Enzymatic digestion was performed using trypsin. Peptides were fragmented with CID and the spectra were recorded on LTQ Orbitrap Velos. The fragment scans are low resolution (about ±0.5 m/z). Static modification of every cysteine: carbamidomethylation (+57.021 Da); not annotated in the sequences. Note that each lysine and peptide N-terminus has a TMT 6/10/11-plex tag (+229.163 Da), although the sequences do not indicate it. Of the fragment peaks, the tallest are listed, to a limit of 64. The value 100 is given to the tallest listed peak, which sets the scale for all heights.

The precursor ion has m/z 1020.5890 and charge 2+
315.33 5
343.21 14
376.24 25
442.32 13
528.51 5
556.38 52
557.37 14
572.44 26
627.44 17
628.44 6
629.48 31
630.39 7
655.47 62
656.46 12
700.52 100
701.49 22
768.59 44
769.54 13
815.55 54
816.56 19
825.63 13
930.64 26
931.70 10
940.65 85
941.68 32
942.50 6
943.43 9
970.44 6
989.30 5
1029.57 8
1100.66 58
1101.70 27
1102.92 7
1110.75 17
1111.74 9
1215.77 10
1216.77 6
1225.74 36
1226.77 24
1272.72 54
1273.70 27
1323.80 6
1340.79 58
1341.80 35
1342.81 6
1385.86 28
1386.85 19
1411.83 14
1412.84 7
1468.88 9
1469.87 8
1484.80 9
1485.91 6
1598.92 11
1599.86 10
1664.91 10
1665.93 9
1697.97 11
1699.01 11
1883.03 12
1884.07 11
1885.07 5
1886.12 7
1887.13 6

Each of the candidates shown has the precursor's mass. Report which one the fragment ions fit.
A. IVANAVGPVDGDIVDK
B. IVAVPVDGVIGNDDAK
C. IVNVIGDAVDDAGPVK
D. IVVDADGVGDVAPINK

Pick C, IVNVIGDAVDDAGPVK.

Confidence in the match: 0.99
What each peak is: 315.33 (a1) | 343.21 (b1) | 376.24 (y1) | 442.32 (b2) | 528.51 (a3) | 556.38 (b3) | 557.37 (b3 isotope) | 572.44 (y3) | 627.44 (a4) | 629.48 (y4) | 630.39 (y4 isotope) | 655.47 (b4) | 656.46 (b4 isotope) | 700.52 (y5) | 701.49 (y5 isotope) | 768.59 (b5) | 769.54 (b5 isotope) | 815.55 (y6) | 816.56 (y6 isotope) | 825.63 (b6) | 930.64 (y7) | 931.70 (y7 isotope) | 940.65 (b7) | 941.68 (b7 isotope) | 1029.57 (y8) | 1100.66 (y9) | 1101.70 (y9 isotope) | 1110.75 (b9) | 1111.74 (b9 isotope) | 1215.77 (y10) | 1216.77 (y10 isotope) | 1225.74 (b10) | 1226.77 (b10 isotope) | 1272.72 (y11) | 1273.70 (y11 isotope) | 1323.80 (b11-NH3) | 1340.79 (b11) | 1341.80 (b11 isotope) | 1385.86 (y12) | 1386.85 (y12 isotope) | 1411.83 (b12) | 1412.84 (b12 isotope) | 1468.88 (b13) | 1469.87 (b13 isotope) | 1484.80 (y13) | 1485.91 (y13 isotope) | 1598.92 (y14) | 1599.86 (y14 isotope) | 1664.91 (b15) | 1665.93 (b15 isotope) | 1697.97 (y15) | 1699.01 (y15 isotope)